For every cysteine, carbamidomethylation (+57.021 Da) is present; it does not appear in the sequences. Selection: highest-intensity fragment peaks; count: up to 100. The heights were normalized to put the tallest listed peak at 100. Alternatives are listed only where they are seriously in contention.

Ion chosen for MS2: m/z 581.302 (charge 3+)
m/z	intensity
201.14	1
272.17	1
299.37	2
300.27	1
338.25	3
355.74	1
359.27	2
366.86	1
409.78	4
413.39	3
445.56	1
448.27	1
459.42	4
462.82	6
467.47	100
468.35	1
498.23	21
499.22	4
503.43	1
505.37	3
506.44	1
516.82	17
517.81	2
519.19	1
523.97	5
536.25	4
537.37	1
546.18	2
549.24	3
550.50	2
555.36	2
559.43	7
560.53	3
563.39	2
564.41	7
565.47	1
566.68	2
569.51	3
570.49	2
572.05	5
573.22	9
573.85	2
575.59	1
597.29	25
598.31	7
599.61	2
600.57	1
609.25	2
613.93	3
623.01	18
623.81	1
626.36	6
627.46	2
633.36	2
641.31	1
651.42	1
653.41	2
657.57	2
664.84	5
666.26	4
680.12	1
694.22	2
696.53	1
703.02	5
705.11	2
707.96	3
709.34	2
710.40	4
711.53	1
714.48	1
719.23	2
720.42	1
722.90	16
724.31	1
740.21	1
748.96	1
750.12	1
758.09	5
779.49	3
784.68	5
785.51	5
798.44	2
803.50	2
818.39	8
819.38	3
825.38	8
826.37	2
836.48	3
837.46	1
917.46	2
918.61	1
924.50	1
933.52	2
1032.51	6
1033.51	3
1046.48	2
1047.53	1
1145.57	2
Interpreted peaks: 597.29 = y4, 498.23 = y3, 623.01 = b12^2, 516.82 = b10^2, 573.22 = b11^2, 825.38 = y6, 818.39 = b8, 598.31 = y4 13C, 462.82 = y7^2, 1032.51 = b10, 785.51 = y13^2, 459.42 = b9^2, 499.22 = y3 13C, 710.40 = y5, 409.78 = b8^2, 819.38 = b8 13C, 505.37 = b5, 1033.51 = b10 13C, 338.25 = y2, 719.23 = b7, 917.46 = b9, 826.37 = y6 13C, 711.53 = y5 13C, 720.42 = b7 13C, 506.44 = b5 13C, 918.61 = b9 13C
Potential peptides:
1) ATFGKDVVVDLVCYR (confidence 99%)
PTMs: only the fixed ones; Matched intensity: 38%; Bond coverage: 9 of 14; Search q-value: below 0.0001; Precursor neutral mass: 1740.884 Da

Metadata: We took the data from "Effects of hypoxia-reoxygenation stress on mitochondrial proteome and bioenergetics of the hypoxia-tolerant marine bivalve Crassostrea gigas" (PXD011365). Source species: Magallana gigas. Conditions of this sample: material: gill mitochondria; extract: phosphoprotein-enriched mitochondrial proteins. Peptides were generated by digestion with trypsin. The fragment scans are low resolution (about ±0.5 m/z).